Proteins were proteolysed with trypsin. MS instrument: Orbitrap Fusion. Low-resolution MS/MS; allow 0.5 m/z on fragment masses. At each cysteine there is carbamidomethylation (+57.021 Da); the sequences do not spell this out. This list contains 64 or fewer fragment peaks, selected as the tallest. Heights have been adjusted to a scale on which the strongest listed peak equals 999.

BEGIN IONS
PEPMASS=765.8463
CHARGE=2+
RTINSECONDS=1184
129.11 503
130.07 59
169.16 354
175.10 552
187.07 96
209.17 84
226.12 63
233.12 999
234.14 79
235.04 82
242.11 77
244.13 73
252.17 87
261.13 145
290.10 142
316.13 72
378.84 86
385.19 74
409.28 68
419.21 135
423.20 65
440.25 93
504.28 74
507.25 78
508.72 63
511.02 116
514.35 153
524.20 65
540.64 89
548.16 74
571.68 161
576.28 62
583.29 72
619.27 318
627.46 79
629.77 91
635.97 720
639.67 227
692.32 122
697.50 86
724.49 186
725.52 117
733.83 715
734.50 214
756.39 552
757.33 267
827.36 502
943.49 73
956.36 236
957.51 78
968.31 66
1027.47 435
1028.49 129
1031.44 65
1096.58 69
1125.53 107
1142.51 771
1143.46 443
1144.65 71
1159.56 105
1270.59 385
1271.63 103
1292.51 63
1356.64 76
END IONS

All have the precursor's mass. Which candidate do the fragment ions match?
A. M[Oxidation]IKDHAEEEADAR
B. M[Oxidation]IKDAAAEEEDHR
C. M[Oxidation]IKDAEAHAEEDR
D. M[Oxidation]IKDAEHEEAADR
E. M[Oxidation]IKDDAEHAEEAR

Chosen: C (M[Oxidation]IKDAEAHAEEDR).

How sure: confident
Ions assigned: 175.10 = y1+ | 290.10 = y2+ | 419.21 = y3+ | 548.16 = y4+ | 619.27 = y5+ | 756.39 = y6+ | 378.84 = y6++ | 827.36 = y7+ | 956.36 = y8+ | 1027.47 = y9+ | 514.35 = y9++ | 1142.51 = y10+ | 571.68 = y10++ | 1270.59 = y11+ | 635.97 = y11++ | 692.32 = y12++ | 261.13 = b2+ | 504.28 = b4+ | 1356.64 = b12+ | 1125.53 = y10-NH3+ | 244.13 = b2-NH3+ | 233.12 = a2+ | 957.51 = y8+ isotope | 1028.49 = y9+ isotope | 1143.46 = y10+ isotope | 1271.63 = y11+ isotope